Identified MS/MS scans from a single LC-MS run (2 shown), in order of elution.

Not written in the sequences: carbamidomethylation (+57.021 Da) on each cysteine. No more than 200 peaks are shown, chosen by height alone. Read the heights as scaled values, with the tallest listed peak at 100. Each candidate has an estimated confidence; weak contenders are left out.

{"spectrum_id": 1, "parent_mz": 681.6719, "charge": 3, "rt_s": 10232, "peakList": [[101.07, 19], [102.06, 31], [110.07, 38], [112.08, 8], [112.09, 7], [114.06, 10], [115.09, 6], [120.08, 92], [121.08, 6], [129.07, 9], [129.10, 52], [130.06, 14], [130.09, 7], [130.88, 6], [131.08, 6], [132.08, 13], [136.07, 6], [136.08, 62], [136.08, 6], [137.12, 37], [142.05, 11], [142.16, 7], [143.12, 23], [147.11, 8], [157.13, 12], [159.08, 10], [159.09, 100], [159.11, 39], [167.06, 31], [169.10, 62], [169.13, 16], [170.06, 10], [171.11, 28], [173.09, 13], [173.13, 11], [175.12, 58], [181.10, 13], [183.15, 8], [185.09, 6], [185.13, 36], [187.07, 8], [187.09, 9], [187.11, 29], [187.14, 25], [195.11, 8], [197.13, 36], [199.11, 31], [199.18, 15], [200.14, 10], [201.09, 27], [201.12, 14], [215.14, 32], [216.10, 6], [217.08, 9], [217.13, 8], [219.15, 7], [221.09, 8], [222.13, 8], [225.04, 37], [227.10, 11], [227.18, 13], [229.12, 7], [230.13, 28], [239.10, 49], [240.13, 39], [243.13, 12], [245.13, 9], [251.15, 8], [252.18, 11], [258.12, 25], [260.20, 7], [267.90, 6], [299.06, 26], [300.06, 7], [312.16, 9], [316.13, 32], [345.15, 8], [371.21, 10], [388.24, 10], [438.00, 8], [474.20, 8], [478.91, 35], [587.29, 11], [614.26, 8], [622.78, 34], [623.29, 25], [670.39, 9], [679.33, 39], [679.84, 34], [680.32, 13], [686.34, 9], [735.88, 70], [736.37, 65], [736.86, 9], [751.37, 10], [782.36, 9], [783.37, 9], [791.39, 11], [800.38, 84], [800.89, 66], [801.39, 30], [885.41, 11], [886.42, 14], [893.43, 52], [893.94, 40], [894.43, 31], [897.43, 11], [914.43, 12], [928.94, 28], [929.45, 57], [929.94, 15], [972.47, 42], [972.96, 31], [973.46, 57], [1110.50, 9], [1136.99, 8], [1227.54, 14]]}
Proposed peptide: VSAWELINSEYFSEGRR
Confidence: near certain
Identified fragments:
102.06 Imm-E
112.09 Imm-R-NH3
120.08 Imm-F
121.08 Imm-F iso1
136.08 Imm-Y
159.09 Imm-W
159.11 a2
169.10 b2-H2O
175.12 y1
187.07 internal-EG
187.11 b2
199.18 internal-LI-CO
215.14 internal-EL-CO
217.08 internal-SE
227.18 internal-LI
230.13 internal-AW-CO
240.13 b3-H2O
243.13 internal-EL
258.12 internal-AW
316.13 internal-WE
345.15 internal-SAW
371.21 y3-NH3
388.24 y3
474.20 internal-SAWE
587.29 y5-NH3
614.26 y10-NH3++
622.78 y10++
623.29 y10++ iso1
679.33 y11++
686.34 b6
735.88 y12++
736.37 y12++ iso1
751.37 y6
791.39 y13-H2O++
800.38 y13++
800.89 y13++ iso1
893.43 y14++
897.43 y7-NH3
914.43 y7
928.94 y15++
972.47 y16++
972.96 y16++ iso1
973.46 y16++ iso2
1227.54 y10-NH3

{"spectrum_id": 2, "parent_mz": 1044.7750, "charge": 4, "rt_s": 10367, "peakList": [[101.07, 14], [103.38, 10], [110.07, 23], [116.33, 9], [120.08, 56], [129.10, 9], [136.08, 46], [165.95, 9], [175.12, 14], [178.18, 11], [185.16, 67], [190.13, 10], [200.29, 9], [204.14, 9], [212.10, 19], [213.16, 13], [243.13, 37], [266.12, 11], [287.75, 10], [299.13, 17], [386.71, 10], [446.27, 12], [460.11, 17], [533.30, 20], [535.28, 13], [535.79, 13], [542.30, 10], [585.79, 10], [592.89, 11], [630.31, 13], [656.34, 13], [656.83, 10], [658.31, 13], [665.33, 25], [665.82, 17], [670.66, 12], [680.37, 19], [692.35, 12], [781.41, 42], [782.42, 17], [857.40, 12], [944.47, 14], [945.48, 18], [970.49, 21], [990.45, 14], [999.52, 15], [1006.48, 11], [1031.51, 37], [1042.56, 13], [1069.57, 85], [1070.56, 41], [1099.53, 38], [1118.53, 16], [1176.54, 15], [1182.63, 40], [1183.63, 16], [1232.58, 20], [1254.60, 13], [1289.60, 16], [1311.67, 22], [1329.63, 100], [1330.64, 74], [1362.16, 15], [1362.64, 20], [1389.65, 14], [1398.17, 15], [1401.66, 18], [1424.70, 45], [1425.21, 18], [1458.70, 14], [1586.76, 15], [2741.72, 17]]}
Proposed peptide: VIGVSREEAGALEAASDVDLTLHQQEGAPNSSYTFSSIAR
Confidence: very likely
Identified fragments:
101.07 Imm-Q
110.07 Imm-H
120.08 Imm-F
136.08 Imm-Y
175.12 y1
185.16 a2
212.10 internal-PN
213.16 b2
243.13 internal-LE
266.12 internal-HQ
299.13 internal-PNS
446.27 y4
533.30 y5
535.28 b11++
535.79 b11++ iso1
656.34 b13++
665.33 y12++
680.37 y6
781.41 y7
782.42 y7 iso1
944.47 y8
990.45 y18++
1031.51 y9
1069.57 b11
1118.53 y10
1182.63 b12
1183.63 b12 iso1
1232.58 y11
1311.67 b13
1329.63 y12
1330.64 y12 iso1
1362.16 y25++
1424.70 y27-NH3++
1425.21 y27-NH3++ iso1
1586.76 y15

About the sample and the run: The specimen is from Homo sapiens. The sample: material: breast tumour tissue (FFPE) spiked with super-SILAC mix. Digested with trypsin. Precursors were fragmented using HCD.